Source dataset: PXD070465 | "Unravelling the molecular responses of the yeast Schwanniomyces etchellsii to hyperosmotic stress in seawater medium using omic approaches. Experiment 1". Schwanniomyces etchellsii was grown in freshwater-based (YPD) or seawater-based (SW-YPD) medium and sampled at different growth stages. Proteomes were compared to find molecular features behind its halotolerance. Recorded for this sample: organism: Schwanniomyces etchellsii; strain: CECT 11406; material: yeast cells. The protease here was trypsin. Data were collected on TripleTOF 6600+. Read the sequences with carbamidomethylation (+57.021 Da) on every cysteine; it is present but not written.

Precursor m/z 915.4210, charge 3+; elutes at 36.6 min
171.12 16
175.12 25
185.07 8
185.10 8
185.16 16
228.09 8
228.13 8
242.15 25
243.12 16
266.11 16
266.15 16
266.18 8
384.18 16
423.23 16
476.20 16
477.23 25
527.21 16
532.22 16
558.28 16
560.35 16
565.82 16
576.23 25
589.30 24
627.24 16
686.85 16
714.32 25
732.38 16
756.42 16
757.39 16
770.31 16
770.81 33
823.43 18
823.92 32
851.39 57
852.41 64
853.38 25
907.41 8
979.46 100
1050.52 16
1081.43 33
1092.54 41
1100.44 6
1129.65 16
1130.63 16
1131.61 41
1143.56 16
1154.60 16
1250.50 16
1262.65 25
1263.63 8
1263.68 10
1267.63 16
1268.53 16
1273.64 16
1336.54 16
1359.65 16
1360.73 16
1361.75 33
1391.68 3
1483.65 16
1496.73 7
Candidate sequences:
#1 EGPYESYEGSPASQGLLQFDLWDR | 90%
Mass error: +0.4 ppm | Explained intensity: 33% | Cleavages seen: 8 of 23 | Residues the ladder does not order: E1-E5, S6-S10, P11-Q14, G15-L16, F19-D20, L21-D23
Peak labels: 175.12 y1, 589.30 y4, 851.39 y6, 979.46 y7, 1092.54 y8, 1262.65 y10, 823.43 y14²⁺, 576.23 b5, 686.85 y11-H2O²⁺, 266.11 b3-H2O, 1081.43 b10-H2O, 1336.54 b13-H2O, 384.18 int. PASQ